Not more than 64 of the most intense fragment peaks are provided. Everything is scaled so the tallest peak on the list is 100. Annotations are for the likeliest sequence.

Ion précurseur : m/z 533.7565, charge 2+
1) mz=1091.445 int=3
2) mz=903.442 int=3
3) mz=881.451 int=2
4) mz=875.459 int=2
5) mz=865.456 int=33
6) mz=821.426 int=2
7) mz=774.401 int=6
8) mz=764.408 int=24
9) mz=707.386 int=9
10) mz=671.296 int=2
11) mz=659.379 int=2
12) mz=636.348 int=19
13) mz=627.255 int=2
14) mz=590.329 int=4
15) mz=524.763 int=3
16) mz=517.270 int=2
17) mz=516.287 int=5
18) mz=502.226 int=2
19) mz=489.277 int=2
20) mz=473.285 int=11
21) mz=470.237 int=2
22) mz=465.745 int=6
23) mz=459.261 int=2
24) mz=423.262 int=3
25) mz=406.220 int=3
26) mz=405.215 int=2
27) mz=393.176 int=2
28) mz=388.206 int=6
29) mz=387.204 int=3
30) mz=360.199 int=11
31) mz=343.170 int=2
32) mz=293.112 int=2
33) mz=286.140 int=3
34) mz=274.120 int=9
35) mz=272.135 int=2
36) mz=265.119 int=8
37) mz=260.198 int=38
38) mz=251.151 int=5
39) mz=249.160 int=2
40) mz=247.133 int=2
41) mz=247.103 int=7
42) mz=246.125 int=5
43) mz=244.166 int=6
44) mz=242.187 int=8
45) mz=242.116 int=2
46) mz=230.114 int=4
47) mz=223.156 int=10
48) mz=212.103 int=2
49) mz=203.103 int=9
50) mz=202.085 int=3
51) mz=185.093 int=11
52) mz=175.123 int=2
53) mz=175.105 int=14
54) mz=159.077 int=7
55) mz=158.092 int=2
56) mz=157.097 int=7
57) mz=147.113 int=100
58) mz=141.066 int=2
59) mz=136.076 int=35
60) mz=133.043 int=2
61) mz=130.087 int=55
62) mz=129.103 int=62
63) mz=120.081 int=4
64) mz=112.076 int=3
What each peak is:
147.113  y1
244.166  y2
459.261  y4
659.379  y6
774.401  y7
903.442  y8
293.112  b2
129.103  y1-H2O
130.087  y1-NH3
265.119  a2
136.076  Y immonium
ID: YEDSITNPK
Confidence: confident
Mods: none
Molecular formula: C46H71N11O18
Theoretical neutral mass: 1065.4979 Da
Explained intensity: 46%
Bonds covered: 6 of 8
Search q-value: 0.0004
Stretches of unproven order: S4-I5, T6-N7

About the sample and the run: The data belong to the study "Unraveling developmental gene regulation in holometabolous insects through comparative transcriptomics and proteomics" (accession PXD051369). organism=Bombyx mori. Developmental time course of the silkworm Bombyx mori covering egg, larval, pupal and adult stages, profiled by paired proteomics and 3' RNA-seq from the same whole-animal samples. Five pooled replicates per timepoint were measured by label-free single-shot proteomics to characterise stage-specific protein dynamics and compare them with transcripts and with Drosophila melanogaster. Conditions of this sample: material: whole animal; time: pupa, day 3 post-pupation; stage: pupa. The peptides come from proteins digested with trypsin. The fragmentation method was HCD, and the measurements were made on Orbitrap Exploris 480.